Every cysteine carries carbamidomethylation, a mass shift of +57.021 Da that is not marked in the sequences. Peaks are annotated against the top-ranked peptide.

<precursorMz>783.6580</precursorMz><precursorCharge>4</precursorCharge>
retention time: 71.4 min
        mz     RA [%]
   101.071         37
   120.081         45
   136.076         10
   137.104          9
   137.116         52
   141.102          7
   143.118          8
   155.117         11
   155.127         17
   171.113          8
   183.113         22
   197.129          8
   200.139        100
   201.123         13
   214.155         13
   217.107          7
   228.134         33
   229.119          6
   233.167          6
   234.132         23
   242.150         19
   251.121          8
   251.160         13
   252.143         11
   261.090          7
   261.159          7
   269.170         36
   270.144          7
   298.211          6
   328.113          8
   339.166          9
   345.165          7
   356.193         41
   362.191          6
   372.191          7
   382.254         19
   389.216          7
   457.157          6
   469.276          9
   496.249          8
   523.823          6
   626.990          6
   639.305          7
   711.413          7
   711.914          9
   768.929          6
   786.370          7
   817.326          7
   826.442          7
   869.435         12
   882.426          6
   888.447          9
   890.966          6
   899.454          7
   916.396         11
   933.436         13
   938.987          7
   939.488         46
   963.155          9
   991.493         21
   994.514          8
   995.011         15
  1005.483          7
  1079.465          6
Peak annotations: 155.127 -> y(1) +K[Label:13C(6)15N(2)], 269.170 -> y(2) +N, 382.254 -> y(3) +L, 523.823 -> y(9)^2, 711.413 -> y(12)^2 +LFD, 768.929 -> y(13)^2 +D, 826.442 -> y(14)^2 +D, 890.966 -> y(15)^2 +E, 939.488 -> y(16)^2 +P, 888.447 -> y(22)^3, 228.134 -> b(2) +NL, 356.193 -> b(3) +Q, 469.276 -> b(4) +L, 137.116 -> y(1)-H2O, 251.160 -> y(2)-H2O, 252.143 -> y(2)-NH3, 994.514 -> y(17)-H2O^2, 995.011 -> y(17)-NH3^2, 339.166 -> b(3)-NH3, 200.139 -> a(2), 143.118 -> internal GI-CO, 171.113 -> internal GI, 201.123 -> internal DL-CO, 214.155 -> internal LQ-CO, 229.119 -> internal DL, 242.150 -> internal LQ, 261.090 -> internal ME, 261.159 -> internal LF, 389.216 -> internal QLF, 457.157 -> internal PEDD, 101.071 -> immonium Q, 120.081 -> immonium F, 711.914 -> y(12)^2+i
Peptide: NLQLFMENK[Label:13C(6)15N(2)]QPEDDLFDR[Label:13C(6)15N(4)]LNTGILNK[Label:13C(6)15N(2)] (very likely, 90%)
Molecular formula: C118[13C]18H217N29[15N]8O44S
Explained intensity: 69%
Source protein: DNA topoisomerase 1 (TOP1, P11387)
Measured neutral mass: 3130.603 Da

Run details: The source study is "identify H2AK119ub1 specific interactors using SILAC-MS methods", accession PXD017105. The sample was obtained from Homo sapiens. Experimental condition: strain: HEK293T; material: nuclear extract pull-down; extract: mononucleosome pull-down, in-gel digest; bait: H2AK119ub1 mononucleosome and unmodified H2A mononucleosome mixed. Digestion enzyme: trypsin. Peptides were fragmented with HCD and the spectra were recorded on Q Exactive.